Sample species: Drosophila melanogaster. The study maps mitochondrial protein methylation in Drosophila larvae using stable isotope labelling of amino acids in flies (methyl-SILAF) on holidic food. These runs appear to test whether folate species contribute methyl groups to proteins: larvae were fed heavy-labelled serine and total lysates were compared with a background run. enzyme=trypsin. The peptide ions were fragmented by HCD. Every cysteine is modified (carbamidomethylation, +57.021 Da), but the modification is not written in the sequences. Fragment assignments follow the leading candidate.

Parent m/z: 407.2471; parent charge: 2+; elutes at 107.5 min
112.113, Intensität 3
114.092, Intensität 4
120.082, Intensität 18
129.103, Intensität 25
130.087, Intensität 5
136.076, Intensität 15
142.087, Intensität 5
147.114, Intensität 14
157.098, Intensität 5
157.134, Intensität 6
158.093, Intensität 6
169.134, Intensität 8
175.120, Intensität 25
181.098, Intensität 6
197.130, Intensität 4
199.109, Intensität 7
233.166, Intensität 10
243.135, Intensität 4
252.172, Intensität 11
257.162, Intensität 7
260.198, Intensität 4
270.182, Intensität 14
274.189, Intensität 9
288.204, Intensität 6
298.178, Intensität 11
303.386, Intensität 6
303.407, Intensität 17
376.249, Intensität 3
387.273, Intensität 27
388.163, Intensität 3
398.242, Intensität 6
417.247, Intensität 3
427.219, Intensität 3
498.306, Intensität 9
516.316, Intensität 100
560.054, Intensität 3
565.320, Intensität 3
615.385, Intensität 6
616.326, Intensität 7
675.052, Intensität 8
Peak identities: 175.120 y1, 274.189 y2, 387.273 y3, 516.316 y4, 615.385 y5, 142.087 b1, 199.109 b2, 298.178 b3, 427.219 b4, 158.093 y1-NH3, 257.162 y2-NH3, 498.306 y4-H2O, 181.098 b2-H2O, 114.092 a1, 270.182 a3, 398.242 p-H2O++, 129.103 internal GV-CO, 157.098 internal GV, 243.135 internal EI
Leading candidate: [Formyl]-LGVEIVR - 0.90
Elemental formula: C36H64N10O11; Matched intensity: 65%; Bond coverage: 6 of 6; Neutral mass: 812.480 Da; Stretches of unproven order: none